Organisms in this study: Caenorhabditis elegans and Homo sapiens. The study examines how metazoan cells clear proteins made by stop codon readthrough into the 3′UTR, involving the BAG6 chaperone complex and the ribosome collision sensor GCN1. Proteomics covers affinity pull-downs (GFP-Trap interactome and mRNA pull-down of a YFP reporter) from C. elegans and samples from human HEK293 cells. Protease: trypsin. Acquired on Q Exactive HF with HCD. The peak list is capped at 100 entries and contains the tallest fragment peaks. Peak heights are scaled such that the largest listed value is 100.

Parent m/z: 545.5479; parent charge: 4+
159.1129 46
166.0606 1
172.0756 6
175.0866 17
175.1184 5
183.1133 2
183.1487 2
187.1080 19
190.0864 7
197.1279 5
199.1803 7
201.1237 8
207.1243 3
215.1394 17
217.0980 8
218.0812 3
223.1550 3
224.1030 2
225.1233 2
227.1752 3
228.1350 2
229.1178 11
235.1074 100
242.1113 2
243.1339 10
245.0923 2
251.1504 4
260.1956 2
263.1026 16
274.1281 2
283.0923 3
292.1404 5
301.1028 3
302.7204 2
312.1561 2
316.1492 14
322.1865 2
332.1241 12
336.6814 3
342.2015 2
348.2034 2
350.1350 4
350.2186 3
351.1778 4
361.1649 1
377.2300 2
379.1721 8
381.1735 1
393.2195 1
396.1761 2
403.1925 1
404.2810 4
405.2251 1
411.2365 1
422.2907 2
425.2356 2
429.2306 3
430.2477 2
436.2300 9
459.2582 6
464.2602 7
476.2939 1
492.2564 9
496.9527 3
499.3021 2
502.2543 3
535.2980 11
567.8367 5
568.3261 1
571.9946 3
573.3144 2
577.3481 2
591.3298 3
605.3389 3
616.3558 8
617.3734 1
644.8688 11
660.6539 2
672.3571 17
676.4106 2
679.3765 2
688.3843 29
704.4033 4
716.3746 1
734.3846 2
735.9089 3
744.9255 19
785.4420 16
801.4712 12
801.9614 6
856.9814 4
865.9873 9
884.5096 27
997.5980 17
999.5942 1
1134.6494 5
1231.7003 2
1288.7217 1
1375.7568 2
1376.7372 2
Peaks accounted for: 175.1184: y_1 +R, 322.1865: y_2 +F, 436.2300: y_3 +N, 535.2980: y_4 +V, 672.3571: y_5 +H, 336.6814: y_5++, 785.4420: y_6 +L, 393.2195: y_6++, 884.5096: y_7 +V, 997.5980: y_8 +I, 499.3021: y_8++, 1134.6494: y_9 +H, 567.8367: y_9++, 1231.7003: y_10 +P, 616.3558: y_10++, 411.2365: y_10+++, 1288.7217: y_11 +G, 644.8688: y_11++, 430.2477: y_11+++, 1375.7568: y_12 +S, 688.3843: y_12++, 459.2582: y_12+++, 744.9255: y_13++ +L, 496.9527: y_13+++, 801.4712: y_14++ +L, 865.9873: y_15++ +E, 263.1026: b_2 +DF, 350.1350: b_3 +S, 679.3765: y_12-H2O++, 856.9814: y_15-H2O++, 245.0923: b_2-H2O, 332.1241: b_3-H2O, 235.1074: a_2, 159.1129: SV-CO internal, 183.1133: LS-H2O internal, 187.1080: SV internal, 199.1803: LL-CO internal, 201.1237: LS internal, 215.1394: EL-CO internal, 223.1550: HI-CO internal, 224.1030: SGP-H2O internal, 225.1233: EL-H2O internal, 227.1752: LL internal, 229.1178: VE internal, 242.1113: SGP internal, 243.1339: EL internal, 251.1504: HI internal, 292.1404: GPH internal, 316.1492: SVE internal, 342.2015: VEL internal, 348.2034: PHI internal, 350.2186: HIV internal, 351.1778: HVN internal, 379.1721: SGPH internal, 405.2251: GPHI internal, 429.2306: SVEL internal, 464.2602: LHVN internal
Sequences that fit:
- DFSVELLSGPHIVLHVNFR (0.99)
Chemical formula: C101H155N27O27
Calculated mass: 2178.1586 Da
Backbone bonds with an ion: 17 of 18
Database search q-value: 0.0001
Taxon: Caenorhabditis elegans
Measured neutral mass: 2178.162 Da